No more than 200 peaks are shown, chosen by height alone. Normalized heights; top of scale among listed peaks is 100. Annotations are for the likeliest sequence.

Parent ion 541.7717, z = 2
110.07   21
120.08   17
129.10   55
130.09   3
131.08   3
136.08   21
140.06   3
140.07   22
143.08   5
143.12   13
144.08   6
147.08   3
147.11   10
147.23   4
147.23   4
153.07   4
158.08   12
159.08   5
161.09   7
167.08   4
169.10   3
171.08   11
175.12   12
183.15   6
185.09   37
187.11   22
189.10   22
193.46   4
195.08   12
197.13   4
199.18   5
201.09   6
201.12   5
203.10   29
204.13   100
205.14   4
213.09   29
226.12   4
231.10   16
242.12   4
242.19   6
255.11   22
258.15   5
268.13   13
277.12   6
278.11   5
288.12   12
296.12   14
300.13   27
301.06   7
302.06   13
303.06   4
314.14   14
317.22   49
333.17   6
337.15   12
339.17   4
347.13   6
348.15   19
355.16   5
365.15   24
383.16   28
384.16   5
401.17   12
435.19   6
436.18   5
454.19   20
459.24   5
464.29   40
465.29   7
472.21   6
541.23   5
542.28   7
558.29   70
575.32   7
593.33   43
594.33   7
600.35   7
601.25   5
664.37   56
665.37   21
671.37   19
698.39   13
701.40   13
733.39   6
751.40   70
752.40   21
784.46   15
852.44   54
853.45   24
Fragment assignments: no assignments
Ranked matches: unassigned
Neutral mass: 1081.529 Da

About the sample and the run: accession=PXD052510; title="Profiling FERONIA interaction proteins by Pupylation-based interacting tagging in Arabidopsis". The sample was prepared from Arabidopsis thaliana. Anti-FLAG immunoprecipitation of pupylated proteins, SDS-PAGE, in-gel trypsin digestion, C18 tip cleanup; Easy-nLC 1200 C18 42-min gradient, Orbitrap Fusion Lumos DDA, label-free quantification in Proteome Discoverer 2.2. Conditions of this sample: strain: Col-0; extract: anti-FLAG immunoprecipitation of pupylated proteins. Enzyme: trypsin. Instrument: Orbitrap Fusion Lumos; fragmentation: HCD.